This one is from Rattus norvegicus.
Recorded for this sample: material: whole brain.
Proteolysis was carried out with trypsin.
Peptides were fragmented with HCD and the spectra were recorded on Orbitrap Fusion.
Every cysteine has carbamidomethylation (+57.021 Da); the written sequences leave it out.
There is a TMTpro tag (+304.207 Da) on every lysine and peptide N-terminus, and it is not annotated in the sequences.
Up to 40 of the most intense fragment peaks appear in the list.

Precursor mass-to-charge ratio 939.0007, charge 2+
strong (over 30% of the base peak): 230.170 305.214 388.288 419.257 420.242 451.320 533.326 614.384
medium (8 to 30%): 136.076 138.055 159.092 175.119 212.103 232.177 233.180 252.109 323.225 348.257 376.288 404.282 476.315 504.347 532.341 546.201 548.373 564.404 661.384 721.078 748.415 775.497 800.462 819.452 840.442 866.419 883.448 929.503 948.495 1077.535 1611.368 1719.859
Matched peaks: immonium Y = 136.08, immonium W = 159.09, tag ion = 305.21, b1 = 419.26, y1 = 451.32, a2 = 504.35, b2 = 532.34, y2 = 614.38, b4 = 748.42, y3 = 800.46, b5 = 819.45, y4 = 929.50, b6 = 948.50, b7 = 1077.54
Top candidate: NISEAEEWYK [secure]
Modified residues: only the fixed ones | Formula: C73[13C]14H131N15[15N]4O26 | Calculated mass: 1875.9864 Da | Explained intensity: 47% | Backbone bonds with an ion: 8 of 9 | Protein match: Desmin (Des, P48675) | Position in protein: 287-296 | Precursor neutral mass: 1875.987 Da